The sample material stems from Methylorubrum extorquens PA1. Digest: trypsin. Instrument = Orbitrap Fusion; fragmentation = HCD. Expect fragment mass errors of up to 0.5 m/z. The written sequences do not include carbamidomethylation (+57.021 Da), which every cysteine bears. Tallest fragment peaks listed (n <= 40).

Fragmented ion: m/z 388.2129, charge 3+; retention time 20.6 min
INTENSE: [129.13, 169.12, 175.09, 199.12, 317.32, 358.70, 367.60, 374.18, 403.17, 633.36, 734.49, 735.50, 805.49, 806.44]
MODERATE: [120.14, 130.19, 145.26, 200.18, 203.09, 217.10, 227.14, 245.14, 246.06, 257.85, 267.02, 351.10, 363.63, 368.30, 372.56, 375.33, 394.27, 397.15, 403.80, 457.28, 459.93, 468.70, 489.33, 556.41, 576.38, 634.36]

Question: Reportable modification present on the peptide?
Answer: Modifications to report: none.

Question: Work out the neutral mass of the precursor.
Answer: The expression (m/z − 1.00728) × 3 evaluates to 1161.617 Da.

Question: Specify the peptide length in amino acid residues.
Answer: Residues: 11.

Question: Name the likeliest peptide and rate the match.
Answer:
#1 LLMATGSDKAR | 99%

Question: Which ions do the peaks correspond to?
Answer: 199.12 is a2, 175.09 is y1, 734.49 is y7, 633.36 is y6, 805.49 is y8, 367.60 is y7^2, 374.18 is y3, 403.17 is y8^2, 735.50 is y7+i, 317.32 is y6^2, 806.44 is y8+i, 468.70 is y9^2, 227.14 is b2, 634.36 is y6+i, 576.38 is y5, 394.27 is y8-H2O^2, 246.06 is y2, 375.33 is y3+i, 245.14 is y4^2, 489.33 is y4

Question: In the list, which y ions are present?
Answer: y1, y2, y3, y4, y5, y6, y7, y8 and y9.

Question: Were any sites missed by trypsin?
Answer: Count: 1. Location: after K9.